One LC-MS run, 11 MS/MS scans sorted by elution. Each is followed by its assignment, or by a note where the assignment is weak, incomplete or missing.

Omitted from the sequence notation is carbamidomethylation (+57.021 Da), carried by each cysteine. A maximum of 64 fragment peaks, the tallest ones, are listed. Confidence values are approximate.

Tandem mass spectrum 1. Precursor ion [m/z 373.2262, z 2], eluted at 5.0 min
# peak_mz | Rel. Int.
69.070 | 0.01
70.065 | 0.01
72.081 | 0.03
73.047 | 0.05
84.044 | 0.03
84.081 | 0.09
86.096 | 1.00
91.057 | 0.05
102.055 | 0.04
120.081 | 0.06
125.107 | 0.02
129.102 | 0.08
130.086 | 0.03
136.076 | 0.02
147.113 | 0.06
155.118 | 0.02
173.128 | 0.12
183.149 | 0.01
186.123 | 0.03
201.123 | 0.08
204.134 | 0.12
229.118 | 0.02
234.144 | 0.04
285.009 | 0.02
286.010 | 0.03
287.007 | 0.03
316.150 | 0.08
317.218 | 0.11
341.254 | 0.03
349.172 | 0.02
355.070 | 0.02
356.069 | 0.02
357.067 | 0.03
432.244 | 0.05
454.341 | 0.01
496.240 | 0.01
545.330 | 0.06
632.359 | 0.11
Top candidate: LSLDLGK (0.98)
Mods: none
Precursor error: -0.4 ppm
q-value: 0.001
Protein's organism: Helicobacter pylori
Stretches of unproven order: none
Ion assignments:
mz,ion
84.081,imm. K-NH3
86.096,imm. L/I
129.102,y1-H2O
130.086,y1-NH3
147.113,y1
173.128,a2
186.123,y2-H2O
201.123,b2
204.134,y2
229.118,internal-LD
316.150,internal-SLD
317.218,y3
432.244,y4
545.330,y5
632.359,y6

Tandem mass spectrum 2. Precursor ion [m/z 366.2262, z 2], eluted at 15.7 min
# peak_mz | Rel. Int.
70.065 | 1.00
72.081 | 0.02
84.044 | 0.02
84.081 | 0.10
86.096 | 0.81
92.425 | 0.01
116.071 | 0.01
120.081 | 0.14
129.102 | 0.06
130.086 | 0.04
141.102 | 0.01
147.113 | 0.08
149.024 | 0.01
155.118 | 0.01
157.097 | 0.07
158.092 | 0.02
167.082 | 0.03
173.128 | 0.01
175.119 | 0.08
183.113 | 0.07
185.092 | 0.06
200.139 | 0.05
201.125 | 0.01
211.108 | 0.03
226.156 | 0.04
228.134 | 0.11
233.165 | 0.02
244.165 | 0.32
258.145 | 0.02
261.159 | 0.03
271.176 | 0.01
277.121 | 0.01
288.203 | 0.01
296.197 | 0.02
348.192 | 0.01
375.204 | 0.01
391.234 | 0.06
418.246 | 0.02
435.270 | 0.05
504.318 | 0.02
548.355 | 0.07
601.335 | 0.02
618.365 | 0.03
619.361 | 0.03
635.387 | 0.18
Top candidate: none found

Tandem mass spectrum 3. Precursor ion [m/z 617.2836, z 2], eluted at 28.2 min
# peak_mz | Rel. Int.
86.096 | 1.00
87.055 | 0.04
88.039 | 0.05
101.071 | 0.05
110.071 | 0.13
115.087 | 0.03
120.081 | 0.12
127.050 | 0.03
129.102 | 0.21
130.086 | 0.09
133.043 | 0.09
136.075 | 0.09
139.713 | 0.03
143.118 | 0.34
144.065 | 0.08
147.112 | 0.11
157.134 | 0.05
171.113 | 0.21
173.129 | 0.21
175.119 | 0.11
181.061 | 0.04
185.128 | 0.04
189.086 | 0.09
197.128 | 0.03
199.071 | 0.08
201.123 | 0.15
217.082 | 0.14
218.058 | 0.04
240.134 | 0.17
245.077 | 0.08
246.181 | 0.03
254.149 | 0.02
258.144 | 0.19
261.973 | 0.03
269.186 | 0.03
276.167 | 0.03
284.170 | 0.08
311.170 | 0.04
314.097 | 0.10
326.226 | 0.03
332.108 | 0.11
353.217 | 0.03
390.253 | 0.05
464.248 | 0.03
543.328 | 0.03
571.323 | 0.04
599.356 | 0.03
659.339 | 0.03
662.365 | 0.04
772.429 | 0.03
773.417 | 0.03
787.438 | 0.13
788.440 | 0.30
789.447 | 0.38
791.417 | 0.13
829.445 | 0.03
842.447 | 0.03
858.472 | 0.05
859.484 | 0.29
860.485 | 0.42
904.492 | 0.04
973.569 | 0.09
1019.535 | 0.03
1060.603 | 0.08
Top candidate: DECGLDFIHK (0.75); else something else (0.25)
Ion assignments:
mz,ion
86.096,imm. L/I
88.039,a1
110.071,imm. H
120.081,imm. F
129.102,y1-H2O
130.086,y1-NH3
133.043,imm. C(cam)
147.112,y1
217.082,a2
245.077,b2
284.170,y2
659.339,y5
772.429,y6
829.445,y7

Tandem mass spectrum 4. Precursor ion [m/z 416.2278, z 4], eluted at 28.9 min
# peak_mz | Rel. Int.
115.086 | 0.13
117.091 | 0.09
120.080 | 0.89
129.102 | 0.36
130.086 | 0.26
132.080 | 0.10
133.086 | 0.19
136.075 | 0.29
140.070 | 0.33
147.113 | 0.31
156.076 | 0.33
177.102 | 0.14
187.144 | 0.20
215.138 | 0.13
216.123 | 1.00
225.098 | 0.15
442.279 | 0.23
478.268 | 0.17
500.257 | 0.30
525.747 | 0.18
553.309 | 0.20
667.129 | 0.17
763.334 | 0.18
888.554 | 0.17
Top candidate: not identified

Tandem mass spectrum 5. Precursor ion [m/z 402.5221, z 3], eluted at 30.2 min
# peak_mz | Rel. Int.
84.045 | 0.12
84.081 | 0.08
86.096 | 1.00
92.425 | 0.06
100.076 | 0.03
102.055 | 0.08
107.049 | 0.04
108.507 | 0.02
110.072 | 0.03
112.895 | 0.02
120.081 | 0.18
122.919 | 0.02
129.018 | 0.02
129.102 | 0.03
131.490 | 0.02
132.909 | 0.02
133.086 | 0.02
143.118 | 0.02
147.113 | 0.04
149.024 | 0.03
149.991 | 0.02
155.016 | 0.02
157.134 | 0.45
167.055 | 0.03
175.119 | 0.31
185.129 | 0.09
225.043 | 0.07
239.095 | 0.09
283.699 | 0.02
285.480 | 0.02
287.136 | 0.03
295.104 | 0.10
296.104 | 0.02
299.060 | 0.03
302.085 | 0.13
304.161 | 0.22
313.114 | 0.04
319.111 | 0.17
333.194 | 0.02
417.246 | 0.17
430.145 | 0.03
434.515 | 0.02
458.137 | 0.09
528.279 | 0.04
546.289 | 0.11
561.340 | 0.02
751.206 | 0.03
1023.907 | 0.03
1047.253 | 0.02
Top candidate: unknown

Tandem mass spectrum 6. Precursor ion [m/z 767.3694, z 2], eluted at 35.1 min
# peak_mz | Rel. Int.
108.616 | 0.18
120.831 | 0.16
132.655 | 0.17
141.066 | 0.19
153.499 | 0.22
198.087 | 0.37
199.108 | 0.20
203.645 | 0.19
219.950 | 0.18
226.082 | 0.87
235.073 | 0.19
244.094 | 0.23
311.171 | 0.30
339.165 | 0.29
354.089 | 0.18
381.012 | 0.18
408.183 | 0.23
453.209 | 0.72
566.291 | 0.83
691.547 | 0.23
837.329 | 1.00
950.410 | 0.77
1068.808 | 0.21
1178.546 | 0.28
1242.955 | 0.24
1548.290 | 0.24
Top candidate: no confident match

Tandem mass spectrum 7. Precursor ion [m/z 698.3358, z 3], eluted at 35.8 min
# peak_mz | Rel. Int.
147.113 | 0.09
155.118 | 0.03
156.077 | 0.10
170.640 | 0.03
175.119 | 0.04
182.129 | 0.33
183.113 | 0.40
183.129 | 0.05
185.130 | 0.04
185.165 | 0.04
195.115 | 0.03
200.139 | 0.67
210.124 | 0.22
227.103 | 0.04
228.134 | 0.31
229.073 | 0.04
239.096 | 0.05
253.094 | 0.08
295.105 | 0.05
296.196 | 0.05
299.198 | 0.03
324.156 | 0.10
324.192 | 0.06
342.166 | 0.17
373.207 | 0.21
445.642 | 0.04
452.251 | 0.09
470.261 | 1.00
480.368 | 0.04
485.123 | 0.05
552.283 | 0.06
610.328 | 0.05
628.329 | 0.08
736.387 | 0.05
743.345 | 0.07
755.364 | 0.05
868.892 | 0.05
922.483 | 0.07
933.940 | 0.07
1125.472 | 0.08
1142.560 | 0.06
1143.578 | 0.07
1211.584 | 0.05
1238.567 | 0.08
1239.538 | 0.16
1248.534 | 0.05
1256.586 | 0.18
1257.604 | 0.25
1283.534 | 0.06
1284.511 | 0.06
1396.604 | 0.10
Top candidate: QVINDSFNRFEDGTPPEK (0.90)
Mods: none
Precursor error: -0.3 ppm
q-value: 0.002
Stretches of unproven order: Q1-V2, I3-D12, G13-T14, P16-E17
Ion assignments:
mz,ion
147.113,y1
200.139,a2
210.124,b2-H2O
227.103,internal-PE
228.134,b2
324.156,internal-PPE
324.192,b3-NH3
373.207,y3
452.251,y4-H2O
470.261,y4
628.329,y6

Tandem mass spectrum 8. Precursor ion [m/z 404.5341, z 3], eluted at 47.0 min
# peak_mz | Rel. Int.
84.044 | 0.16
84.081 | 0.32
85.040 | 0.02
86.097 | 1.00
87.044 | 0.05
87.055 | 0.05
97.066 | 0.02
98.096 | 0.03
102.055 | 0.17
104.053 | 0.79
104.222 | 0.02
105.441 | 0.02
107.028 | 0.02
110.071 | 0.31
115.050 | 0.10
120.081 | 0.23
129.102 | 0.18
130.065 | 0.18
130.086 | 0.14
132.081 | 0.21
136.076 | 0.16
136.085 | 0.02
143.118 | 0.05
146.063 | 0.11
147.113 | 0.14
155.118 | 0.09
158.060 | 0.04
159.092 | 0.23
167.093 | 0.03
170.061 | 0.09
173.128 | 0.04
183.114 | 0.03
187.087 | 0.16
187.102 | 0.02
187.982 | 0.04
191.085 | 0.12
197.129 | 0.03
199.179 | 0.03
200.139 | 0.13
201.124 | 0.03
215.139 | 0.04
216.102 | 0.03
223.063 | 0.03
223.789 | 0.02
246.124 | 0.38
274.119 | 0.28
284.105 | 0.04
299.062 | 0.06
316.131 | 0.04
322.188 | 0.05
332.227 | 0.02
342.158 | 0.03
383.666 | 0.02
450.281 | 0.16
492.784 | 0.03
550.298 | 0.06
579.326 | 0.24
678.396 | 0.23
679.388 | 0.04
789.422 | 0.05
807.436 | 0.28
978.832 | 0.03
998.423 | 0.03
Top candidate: MSWEVEFRK (0.90)
Mods: none
Precursor error: -0.0 ppm
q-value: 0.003
Stretches of unproven order: M1-W3, F7-R8
Ion assignments:
mz,ion
84.044,imm. E-H2O
84.081,imm. K-NH3
102.055,imm. E
104.053,imm. M
120.081,imm. F
129.102,y1-H2O
130.086,y1-NH3
147.113,y1
159.092,imm. W
191.085,a2
450.281,y3
579.326,y4
678.396,y5
789.422,y6-H2O
807.436,y6

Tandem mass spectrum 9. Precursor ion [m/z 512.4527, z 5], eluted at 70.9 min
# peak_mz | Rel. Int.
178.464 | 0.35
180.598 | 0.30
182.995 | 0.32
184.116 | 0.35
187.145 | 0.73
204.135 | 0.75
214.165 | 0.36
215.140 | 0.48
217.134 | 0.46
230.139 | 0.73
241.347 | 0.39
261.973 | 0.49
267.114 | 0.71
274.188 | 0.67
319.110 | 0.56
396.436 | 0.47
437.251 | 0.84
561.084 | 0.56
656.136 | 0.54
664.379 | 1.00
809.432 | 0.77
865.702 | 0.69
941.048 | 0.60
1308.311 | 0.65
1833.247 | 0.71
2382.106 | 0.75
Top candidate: no peptide assigned

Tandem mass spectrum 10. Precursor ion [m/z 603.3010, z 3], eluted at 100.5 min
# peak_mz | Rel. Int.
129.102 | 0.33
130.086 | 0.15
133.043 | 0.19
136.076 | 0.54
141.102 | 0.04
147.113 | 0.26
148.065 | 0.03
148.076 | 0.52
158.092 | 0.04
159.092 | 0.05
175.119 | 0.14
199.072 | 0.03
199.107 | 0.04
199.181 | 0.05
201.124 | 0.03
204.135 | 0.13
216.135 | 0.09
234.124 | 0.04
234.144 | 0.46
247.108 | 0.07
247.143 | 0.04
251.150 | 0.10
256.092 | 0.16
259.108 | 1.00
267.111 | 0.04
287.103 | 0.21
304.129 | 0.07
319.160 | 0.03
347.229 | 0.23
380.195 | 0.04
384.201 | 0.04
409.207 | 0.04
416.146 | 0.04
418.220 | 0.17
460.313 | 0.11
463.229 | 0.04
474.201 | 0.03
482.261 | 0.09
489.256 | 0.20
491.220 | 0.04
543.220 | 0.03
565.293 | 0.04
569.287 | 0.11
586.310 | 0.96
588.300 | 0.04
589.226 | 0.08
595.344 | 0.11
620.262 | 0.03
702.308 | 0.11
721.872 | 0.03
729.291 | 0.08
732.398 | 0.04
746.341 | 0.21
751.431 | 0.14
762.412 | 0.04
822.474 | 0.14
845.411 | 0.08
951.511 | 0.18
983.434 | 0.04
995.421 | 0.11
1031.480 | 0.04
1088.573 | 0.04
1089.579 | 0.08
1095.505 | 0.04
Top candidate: unknown

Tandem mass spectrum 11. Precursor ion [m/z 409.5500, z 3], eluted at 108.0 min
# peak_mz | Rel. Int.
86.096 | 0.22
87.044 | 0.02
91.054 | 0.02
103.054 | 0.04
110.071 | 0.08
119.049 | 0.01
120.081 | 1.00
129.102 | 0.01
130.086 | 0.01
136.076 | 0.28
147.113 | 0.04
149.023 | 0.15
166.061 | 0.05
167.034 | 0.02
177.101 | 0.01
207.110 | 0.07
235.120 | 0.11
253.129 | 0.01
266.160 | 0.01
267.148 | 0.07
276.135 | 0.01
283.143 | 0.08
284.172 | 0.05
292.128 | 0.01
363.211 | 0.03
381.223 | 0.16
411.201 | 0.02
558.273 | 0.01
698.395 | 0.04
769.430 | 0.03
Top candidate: FFYAGFLPHK (0.90)
Mods: none
Precursor error: -0.2 ppm
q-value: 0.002
Protein's organism: Helicobacter pylori
Stretches of unproven order: F1-Y3, G5-L7
Ion assignments:
mz,ion
86.096,imm. L/I
110.071,imm. H
120.081,imm. F
129.102,y1-H2O
130.086,y1-NH3
136.076,imm. Y
147.113,y1
235.120,internal-PH
266.160,y2-H2O
267.148,a2
276.135,internal-AGF
284.172,y2
292.128,internal-YAG
363.211,y3-H2O
381.223,y3
698.395,y6
769.430,y7

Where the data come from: Conditions of this sample: organism: Helicobacter pylori. The digestion used trypsin.